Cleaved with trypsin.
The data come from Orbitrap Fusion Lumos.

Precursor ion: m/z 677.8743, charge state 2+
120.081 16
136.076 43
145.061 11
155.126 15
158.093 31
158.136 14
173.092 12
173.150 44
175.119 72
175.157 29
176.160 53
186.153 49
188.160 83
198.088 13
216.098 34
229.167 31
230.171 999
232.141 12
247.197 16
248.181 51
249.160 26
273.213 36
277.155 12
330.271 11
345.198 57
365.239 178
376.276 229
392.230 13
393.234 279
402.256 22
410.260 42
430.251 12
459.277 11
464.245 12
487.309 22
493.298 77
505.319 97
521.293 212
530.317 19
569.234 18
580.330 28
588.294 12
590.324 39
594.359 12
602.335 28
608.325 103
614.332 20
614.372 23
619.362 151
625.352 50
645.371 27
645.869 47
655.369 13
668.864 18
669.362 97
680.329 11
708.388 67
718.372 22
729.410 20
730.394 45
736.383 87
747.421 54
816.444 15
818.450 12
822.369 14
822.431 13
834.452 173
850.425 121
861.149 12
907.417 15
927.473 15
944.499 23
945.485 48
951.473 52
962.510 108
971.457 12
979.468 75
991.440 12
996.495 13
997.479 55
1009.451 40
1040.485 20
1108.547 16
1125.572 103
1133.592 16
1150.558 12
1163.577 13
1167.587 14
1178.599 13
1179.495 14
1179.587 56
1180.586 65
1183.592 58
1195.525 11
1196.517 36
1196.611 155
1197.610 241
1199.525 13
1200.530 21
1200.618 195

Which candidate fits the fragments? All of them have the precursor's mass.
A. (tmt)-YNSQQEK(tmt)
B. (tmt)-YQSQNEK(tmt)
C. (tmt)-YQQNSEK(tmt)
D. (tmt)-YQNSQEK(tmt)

Candidate B.

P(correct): 99%
Identified fragments: 230.171 -> intact tag | 393.234 -> b1 | 376.276 -> y1 | 521.293 -> b2 | 365.239 -> a1 | 834.452 -> y5 | 619.362 -> y3 | 850.425 -> b5 | 962.510 -> y6 | 608.325 -> b3 | 505.319 -> y2 | 669.362 -> precursor-17^2 | 736.383 -> b4 | 493.298 -> a2 | 979.468 -> b6 | 708.388 -> a4 | 747.421 -> y4 | 951.473 -> a6 | 945.485 -> y6-17 | 730.394 -> y4-17 | 136.076 -> imm(Y) | 216.098 -> internal QS | 580.330 -> a3 | 602.335 -> y3-17 | 944.499 -> y6-18 | 487.309 -> y2-18 | 718.372 -> b4-18 | 729.410 -> y4-18 | 668.864 -> precursor-18^2 | 816.444 -> y5-18 | 198.088 -> internal QS-18 | 822.431 -> a5